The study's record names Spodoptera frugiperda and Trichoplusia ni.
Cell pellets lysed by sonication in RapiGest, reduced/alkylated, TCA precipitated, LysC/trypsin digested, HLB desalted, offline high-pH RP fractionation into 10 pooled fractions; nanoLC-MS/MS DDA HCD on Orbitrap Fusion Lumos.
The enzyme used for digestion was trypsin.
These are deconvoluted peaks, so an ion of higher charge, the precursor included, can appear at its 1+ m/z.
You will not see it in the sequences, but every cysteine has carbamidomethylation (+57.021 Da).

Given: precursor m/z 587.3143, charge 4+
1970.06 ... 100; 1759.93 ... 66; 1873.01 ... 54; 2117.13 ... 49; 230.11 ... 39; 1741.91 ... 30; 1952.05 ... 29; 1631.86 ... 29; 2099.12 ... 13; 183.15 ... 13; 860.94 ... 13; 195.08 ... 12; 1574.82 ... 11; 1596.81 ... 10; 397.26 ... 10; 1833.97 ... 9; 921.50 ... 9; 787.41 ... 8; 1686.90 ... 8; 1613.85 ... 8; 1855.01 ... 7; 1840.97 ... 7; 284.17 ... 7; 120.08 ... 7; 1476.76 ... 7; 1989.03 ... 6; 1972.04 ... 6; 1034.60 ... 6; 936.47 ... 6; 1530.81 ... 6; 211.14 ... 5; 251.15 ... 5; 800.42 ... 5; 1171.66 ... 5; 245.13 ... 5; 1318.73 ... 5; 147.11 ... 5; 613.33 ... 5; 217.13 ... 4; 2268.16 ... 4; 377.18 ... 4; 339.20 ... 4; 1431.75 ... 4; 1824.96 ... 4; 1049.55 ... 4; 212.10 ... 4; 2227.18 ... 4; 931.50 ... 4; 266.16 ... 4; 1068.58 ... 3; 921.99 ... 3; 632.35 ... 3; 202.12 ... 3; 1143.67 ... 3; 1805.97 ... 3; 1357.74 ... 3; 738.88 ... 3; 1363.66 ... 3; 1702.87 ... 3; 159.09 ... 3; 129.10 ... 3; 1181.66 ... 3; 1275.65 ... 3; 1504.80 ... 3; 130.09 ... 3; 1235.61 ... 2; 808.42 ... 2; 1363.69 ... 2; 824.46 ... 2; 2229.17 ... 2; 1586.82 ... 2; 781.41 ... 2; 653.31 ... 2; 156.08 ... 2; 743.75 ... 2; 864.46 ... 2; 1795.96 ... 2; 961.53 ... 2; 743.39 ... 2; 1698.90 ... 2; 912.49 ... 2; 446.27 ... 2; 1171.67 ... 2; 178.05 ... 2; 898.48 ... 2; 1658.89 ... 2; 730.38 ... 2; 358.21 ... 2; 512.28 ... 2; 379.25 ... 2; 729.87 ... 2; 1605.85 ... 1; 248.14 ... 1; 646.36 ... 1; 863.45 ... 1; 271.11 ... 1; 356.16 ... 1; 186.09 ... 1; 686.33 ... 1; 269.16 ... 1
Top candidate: TQFPIQTVRPELHWTDLHK [secure]
PTMs: none
Elemental formula: C108H164N30O29
Calculated mass: 2345.2280 Da
Assigned peaks: [(120.08, "imm(F)"), (129.10, "y1-H2O"), (130.09, "y1-NH3"), (147.11, "y1"), (159.09, "imm(W)"), (183.15, "internal PI-CO"), (202.12, "a2"), (211.14, "internal PI"), (212.10, "b2-H2O"), (217.13, "internal FP-CO"), (230.11, "b2"), (245.13, "internal FP"), (251.15, "internal LH"), (266.16, "y2-H2O"), (284.17, "y2"), (339.20, "internal PIQ"), (358.21, "internal FPI"), (377.18, "b3"), (379.25, "y3-H2O"), (397.26, "y3"), (512.28, "y4"), (613.33, "y5"), (936.47, "y7"), (1049.55, "y8"), (1275.65, "y10"), (1431.75, "y11"), (1530.81, "y12"), (1613.85, "y13-H2O"), (1631.86, "y13"), (1741.91, "y14-H2O"), (1759.93, "y14"), (1855.01, "y15-H2O"), (1873.01, "y15"), (1952.05, "y16-H2O"), (1970.06, "y16"), (2099.12, "y17-H2O"), (2117.13, "y17"), (2227.18, "y18-H2O")]